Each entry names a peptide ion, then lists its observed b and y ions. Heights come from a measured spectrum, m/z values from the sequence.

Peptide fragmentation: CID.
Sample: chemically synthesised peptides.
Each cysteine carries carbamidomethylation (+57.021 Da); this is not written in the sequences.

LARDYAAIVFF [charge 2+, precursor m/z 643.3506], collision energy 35
```text
m/z 973.547 intensidad 100 <b9>
m/z 560.811 intensidad 93 <b10++>
m/z 487.277 intensidad 67 <b9++>
m/z 874.478 intensidad 63 <b8>
m/z 313.155 intensidad 62 <y2>
m/z 412.223 intensidad 19 <y3>
m/z 525.307 intensidad 14 <y4>
m/z 761.394 intensidad 14 <b7>
m/z 437.743 intensidad 13 <b8++>
m/z 690.357 intensidad 4 <b6>
m/z 1120.615 intensidad 4 <b10>
m/z 586.809 intensidad 2 <y10++>
m/z 596.344 intensidad 2 <y5>
m/z 619.320 intensidad 2 <b5>
```

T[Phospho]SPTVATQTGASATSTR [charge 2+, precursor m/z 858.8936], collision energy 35
```text
m/z 1151.565 intensidad 100 <y12>
m/z 724.871 intensidad 97 <y15++>
m/z 1080.528 intensidad 52 <y11>
m/z 622.315 intensidad 49 <y6>
m/z 750.374 intensidad 47 <y8>
m/z 851.422 intensidad 32 <y9>
m/z 535.283 intensidad 28 <y5>
m/z 768.387 intensidad 27 <y16++>
m/z 979.480 intensidad 27 <y10>
m/z 464.246 intensidad 26 <y4>
m/z 693.353 intensidad 25 <y7>
m/z 363.199 intensidad 19 <y3>
m/z 576.286 intensidad 12 <y12++>
m/z 426.215 intensidad 8 <y9++>
m/z 566.222 intensidad 8 <b5>
m/z 540.768 intensidad 7 <y11++>
m/z 1351.681 intensidad 7 <y14>
m/z 276.167 intensidad 6 <y2>
m/z 1250.634 intensidad 5 <y13>
m/z 738.307 intensidad 4 <b7>
m/z 676.344 intensidad 3 <y14++>
m/z 1448.734 intensidad 3 <y15>
m/z 366.106 intensidad 2 <b3>
m/z 490.244 intensidad 2 <y10++>
m/z 625.820 intensidad 2 <y13++>
m/z 637.259 intensidad 2 <b6>
m/z 1095.472 intensidad 2 <b11>
m/z 1182.504 intensidad 2 <b12>
m/z 1253.541 intensidad 2 <b13>
m/z 1354.589 intensidad 2 <b14>
m/z 866.366 intensidad 1 <b8>
m/z 967.413 intensidad 1 <b9>
m/z 1024.435 intensidad 1 <b10>
m/z 1441.621 intensidad 1 <b15>
m/z 1542.668 intensidad 1 <b16>
```

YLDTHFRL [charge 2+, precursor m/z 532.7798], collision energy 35
```text
m/z 788.405 intensidad 100 <y6>
m/z 394.706 intensidad 51 <y6++>
m/z 467.233 intensidad 39 <b7++>
m/z 435.271 intensidad 38 <y3>
m/z 673.378 intensidad 33 <y5>
m/z 451.248 intensidad 32 <y7++>
m/z 572.330 intensidad 31 <y4>
m/z 277.155 intensidad 19 <b2>
m/z 337.193 intensidad 15 <y5++>
m/z 392.182 intensidad 14 <b3>
m/z 630.288 intensidad 11 <b5>
m/z 286.669 intensidad 10 <y4++>
m/z 288.203 intensidad 9 <y2>
m/z 493.229 intensidad 7 <b4>
m/z 777.357 intensidad 5 <b6>
m/z 901.489 intensidad 5 <y7>
m/z 933.458 intensidad 1 <b7>
```

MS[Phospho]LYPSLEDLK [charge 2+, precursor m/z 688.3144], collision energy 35
```text
m/z 801.435 intensidad 100 <y7>
m/z 575.194 intensidad 25 <b4>
m/z 964.499 intensidad 13 <y8>
m/z 260.197 intensidad 5 <y2>
m/z 412.130 intensidad 5 <b3>
m/z 504.266 intensidad 5 <y4>
m/z 617.350 intensidad 4 <y5>
m/z 672.246 intensidad 4 <b5>
m/z 704.383 intensidad 4 <y6>
m/z 1077.583 intensidad 4 <y9>
m/z 482.753 intensidad 3 <y8++>
m/z 539.295 intensidad 3 <y9++>
m/z 375.224 intensidad 2 <y3>
m/z 401.221 intensidad 2 <y7++>
m/z 622.794 intensidad 2 <y10++>
m/z 1116.432 intensidad 2 <b9>
m/z 299.046 intensidad 1 <b2>
m/z 1229.516 intensidad 1 <b10>
m/z 1244.581 intensidad 1 <y10>
```

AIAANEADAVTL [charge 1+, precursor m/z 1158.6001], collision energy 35
```text
m/z 926.458 intensidad 100 <b10>
m/z 1027.505 intensidad 36 <b11>
m/z 827.389 intensidad 21 <b9>
m/z 756.352 intensidad 9 <b8>
m/z 641.325 intensidad 4 <b7>
m/z 570.288 intensidad 3 <b6>
m/z 974.479 intensidad 3 <y10>
m/z 903.442 intensidad 2 <y9>
```

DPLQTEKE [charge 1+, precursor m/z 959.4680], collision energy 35
```text
m/z 844.441 intensidad 100 <y7>
m/z 684.320 intensidad 13 <b6>
m/z 812.415 intensidad 10 <b7>
m/z 454.230 intensidad 4 <b4>
m/z 555.277 intensidad 4 <b5>
m/z 747.388 intensidad 4 <y6>
m/z 506.246 intensidad 3 <y4>
m/z 634.304 intensidad 3 <y5>
```

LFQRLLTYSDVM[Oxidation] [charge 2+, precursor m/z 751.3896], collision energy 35
```text
m/z 1035.599 intensidad 100 <b8>
m/z 771.488 intensidad 97 <b6>
m/z 731.292 intensidad 49 <y6>
m/z 872.535 intensidad 48 <b7>
m/z 467.181 intensidad 46 <y4>
m/z 1336.726 intensidad 43 <b11>
m/z 630.244 intensidad 36 <y5>
m/z 1122.631 intensidad 23 <b9>
m/z 1237.658 intensidad 21 <b10>
m/z 619.332 intensidad 19 <b10++>
m/z 668.867 intensidad 19 <b11++>
m/z 265.122 intensidad 11 <y2>
m/z 658.404 intensidad 11 <b5>
m/z 621.313 intensidad 8 <y10++>
m/z 844.376 intensidad 8 <y7>
m/z 380.149 intensidad 7 <y3>
m/z 545.319 intensidad 6 <b4>
m/z 957.460 intensidad 4 <y8>
m/z 1113.561 intensidad 3 <y9>
m/z 1241.620 intensidad 3 <y10>
m/z 436.771 intensidad 2 <b7++>
m/z 694.848 intensidad 2 <y11++>
m/z 518.303 intensidad 1 <b8++>
```

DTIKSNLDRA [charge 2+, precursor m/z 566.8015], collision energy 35
```text
m/z 675.342 intensidad 100 <y6>
m/z 509.288 intensidad 57 <y9++>
m/z 803.437 intensidad 43 <y7>
m/z 402.222 intensidad 40 <y7++>
m/z 545.293 intensidad 24 <b5>
m/z 458.261 intensidad 22 <b4>
m/z 588.310 intensidad 18 <y5>
m/z 246.156 intensidad 17 <y2>
m/z 522.278 intensidad 16 <b9++>
m/z 887.447 intensidad 14 <b8>
m/z 474.267 intensidad 8 <y4>
m/z 916.521 intensidad 7 <y8>
m/z 361.183 intensidad 6 <y3>
m/z 330.166 intensidad 5 <b3>
m/z 772.420 intensidad 5 <b7>
m/z 217.082 intensidad 4 <b2>
m/z 444.227 intensidad 4 <b8++>
m/z 659.336 intensidad 4 <b6>
```

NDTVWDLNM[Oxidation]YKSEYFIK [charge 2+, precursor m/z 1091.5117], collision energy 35
```text
m/z 876.919 intensidad 100 <y13++>
m/z 976.977 intensidad 91 <y15++>
m/z 1451.724 intensidad 91 <y11>
m/z 1566.751 intensidad 73 <y12>
m/z 786.403 intensidad 64 <y6>
m/z 1752.830 intensidad 64 <y13>
m/z 1077.562 intensidad 55 <y8>
m/z 1338.640 intensidad 55 <y10>
m/z 570.329 intensidad 45 <y4>
m/z 914.498 intensidad 45 <y7>
m/z 926.453 intensidad 45 <y14++>
m/z 844.384 intensidad 36 <b7>
m/z 1612.695 intensidad 36 <b13>
m/z 731.299 intensidad 27 <b6>
m/z 1018.459 intensidad 27 <b16++>
m/z 1034.490 intensidad 27 <y16++>
m/z 407.265 intensidad 18 <y3>
m/z 699.371 intensidad 18 <y5>
m/z 726.366 intensidad 18 <y11++>
m/z 783.879 intensidad 18 <y12++>
m/z 888.383 intensidad 18 <b14++>
m/z 958.427 intensidad 18 <b8>
m/z 961.917 intensidad 18 <b15++>
m/z 1224.597 intensidad 18 <y9>
m/z 1268.525 intensidad 18 <b10>
m/z 1775.758 intensidad 18 <b14>
m/z 1922.827 intensidad 18 <b15>
m/z 616.273 intensidad 9 <b5>
m/z 1396.620 intensidad 9 <b11>
```

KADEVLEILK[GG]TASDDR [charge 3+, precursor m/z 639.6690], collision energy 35
```text
m/z 664.290 intensidad 100 <y6>
m/z 898.488 intensidad 61 <b8>
m/z 563.242 intensidad 50 <y5>
m/z 785.404 intensidad 44 <b7>
m/z 290.146 intensidad 42 <y2>
m/z 1011.572 intensidad 42 <b9>
m/z 492.205 intensidad 38 <y4>
m/z 814.430 intensidad 34 <b14++>
m/z 453.717 intensidad 29 <y7++>
m/z 894.952 intensidad 27 <y15++>
m/z 906.428 intensidad 27 <y7>
m/z 510.259 intensidad 24 <y8++>
m/z 566.801 intensidad 17 <y9++>
m/z 656.361 intensidad 16 <b6>
m/z 627.359 intensidad 11 <b10++>
m/z 713.401 intensidad 11 <b12++>
m/z 444.209 intensidad 10 <b4>
m/z 543.277 intensidad 10 <b5>
m/z 1019.512 intensidad 8 <y8>
m/z 405.173 intensidad 7 <y3>
m/z 677.882 intensidad 7 <b11++>
m/z 859.434 intensidad 7 <y14++>
m/z 756.917 intensidad 6 <b13++>
m/z 871.944 intensidad 5 <b15++>
m/z 449.748 intensidad 4 <b8++>
m/z 631.323 intensidad 3 <y10++>
m/z 687.865 intensidad 3 <y11++>
m/z 737.399 intensidad 3 <y12++>
m/z 801.920 intensidad 3 <y13++>
m/z 506.290 intensidad 2 <b9++>
m/z 1253.710 intensidad 2 <b10>
m/z 315.166 intensidad 1 <b3>
m/z 393.206 intensidad 1 <b7++>
m/z 1132.596 intensidad 1 <y9>
m/z 1261.638 intensidad 1 <y10>
```

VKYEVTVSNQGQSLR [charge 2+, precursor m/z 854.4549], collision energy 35
```text
m/z 889.449 intensidad 100 <y8>
m/z 1089.565 intensidad 74 <y10>
m/z 819.461 intensidad 47 <b7>
m/z 802.417 intensidad 30 <y7>
m/z 1188.633 intensidad 30 <y11>
m/z 988.517 intensidad 29 <y9>
m/z 1480.739 intensidad 24 <y13>
m/z 1317.676 intensidad 23 <y12>
m/z 619.345 intensidad 15 <b5>
m/z 688.374 intensidad 15 <y6>
m/z 906.493 intensidad 14 <b8>
m/z 560.315 intensidad 13 <y5>
m/z 720.393 intensidad 12 <b6>
m/z 520.277 intensidad 10 <b4>
m/z 740.873 intensidad 9 <y13++>
m/z 804.921 intensidad 9 <y14++>
m/z 1533.791 intensidad 9 <b14>
m/z 375.235 intensidad 8 <y3>
m/z 1333.675 intensidad 8 <b12>
m/z 1148.595 intensidad 7 <b10>
m/z 503.294 intensidad 6 <y4>
m/z 1020.536 intensidad 6 <b9>
m/z 1205.616 intensidad 4 <b11>
m/z 391.234 intensidad 3 <b3>
m/z 594.820 intensidad 3 <y11++>
m/z 1420.707 intensidad 3 <b13>
m/z 574.801 intensidad 2 <b10++>
m/z 667.341 intensidad 2 <b12++>
m/z 710.857 intensidad 2 <b13++>
m/z 767.399 intensidad 2 <b14++>
m/z 545.286 intensidad 1 <y10++>
m/z 659.341 intensidad 1 <y12++>
```

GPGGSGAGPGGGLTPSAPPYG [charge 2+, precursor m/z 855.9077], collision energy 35
```text
m/z 1278.607 intensidad 100 <b17>
m/z 433.208 intensidad 95 <y4>
m/z 688.330 intensidad 69 <y7>
m/z 1023.485 intensidad 59 <b14>
m/z 789.378 intensidad 20 <y8>
m/z 922.438 intensidad 17 <b13>
m/z 809.354 intensidad 8 <b12>
m/z 1207.570 intensidad 7 <b16>
m/z 336.155 intensidad 6 <y3>
m/z 504.245 intensidad 6 <y5>
m/z 1227.600 intensidad 5 <y14>
m/z 591.277 intensidad 4 <y6>
m/z 1170.579 intensidad 3 <y13>
m/z 752.332 intensidad 2 <b11>
m/z 1016.505 intensidad 2 <y11>
m/z 959.483 intensidad 1 <y10>
m/z 1355.659 intensidad 1 <y16>
```

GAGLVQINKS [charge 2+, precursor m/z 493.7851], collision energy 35
```text
m/z 441.264 intensidad 100 <b9++>
m/z 526.298 intensidad 56 <b6>
m/z 688.399 intensidad 56 <y6>
m/z 398.240 intensidad 53 <b5>
m/z 589.330 intensidad 44 <y5>
m/z 639.382 intensidad 44 <b7>
m/z 299.171 intensidad 29 <b4>
m/z 461.272 intensidad 29 <y4>
m/z 753.425 intensidad 26 <b8>
m/z 429.756 intensidad 24 <y8++>
m/z 465.274 intensidad 24 <y9++>
m/z 348.188 intensidad 21 <y3>
m/z 858.504 intensidad 12 <y8>
m/z 234.145 intensidad 9 <y2>
m/z 186.087 intensidad 6 <b3>
m/z 295.169 intensidad 6 <y5++>
m/z 881.520 intensidad 6 <b9>
m/z 401.245 intensidad 3 <y7++>
m/z 801.483 intensidad 3 <y7>
```